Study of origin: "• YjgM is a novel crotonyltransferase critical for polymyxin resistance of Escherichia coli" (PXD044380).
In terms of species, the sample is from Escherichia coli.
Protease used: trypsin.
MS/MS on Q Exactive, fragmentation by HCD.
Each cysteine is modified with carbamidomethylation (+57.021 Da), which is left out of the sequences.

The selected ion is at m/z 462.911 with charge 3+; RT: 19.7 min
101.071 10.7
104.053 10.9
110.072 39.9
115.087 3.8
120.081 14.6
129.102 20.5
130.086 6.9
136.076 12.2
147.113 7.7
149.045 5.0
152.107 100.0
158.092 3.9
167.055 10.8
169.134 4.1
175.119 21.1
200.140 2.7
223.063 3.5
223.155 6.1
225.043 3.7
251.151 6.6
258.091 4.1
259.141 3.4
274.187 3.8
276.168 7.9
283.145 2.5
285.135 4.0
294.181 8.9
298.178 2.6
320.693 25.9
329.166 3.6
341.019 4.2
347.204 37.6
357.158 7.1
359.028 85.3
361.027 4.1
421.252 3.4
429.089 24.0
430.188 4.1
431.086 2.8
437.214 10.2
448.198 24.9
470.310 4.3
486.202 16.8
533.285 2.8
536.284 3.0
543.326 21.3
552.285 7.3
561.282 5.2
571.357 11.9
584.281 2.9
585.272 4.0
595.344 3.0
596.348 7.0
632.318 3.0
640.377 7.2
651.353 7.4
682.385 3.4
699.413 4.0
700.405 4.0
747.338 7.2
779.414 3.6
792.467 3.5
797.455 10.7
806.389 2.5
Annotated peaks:
110.072,immonium H
347.204,y3
320.693,y5^2+
448.198,b3
543.326,y4
175.119,y1
120.081,immonium F
136.076,immonium Y
437.214,internal-HIAD
276.168,y2
640.377,y5
561.282,b4
430.188,b3-18
158.092,y1-17
259.141,y2-17
632.318,b5
533.285,a4
283.145,a2
Call: YFHIADPK[Crotonyl]ATR, 99%
Formula: C65H95N17O17
Calculated monoisotopic mass: 1385.7092 Da
Share of listed intensity explained: 35%
From protein: tRNA uridine(34) hydroxylase (trhO, Q8X8P2)
Order taken from the database: Y1-H3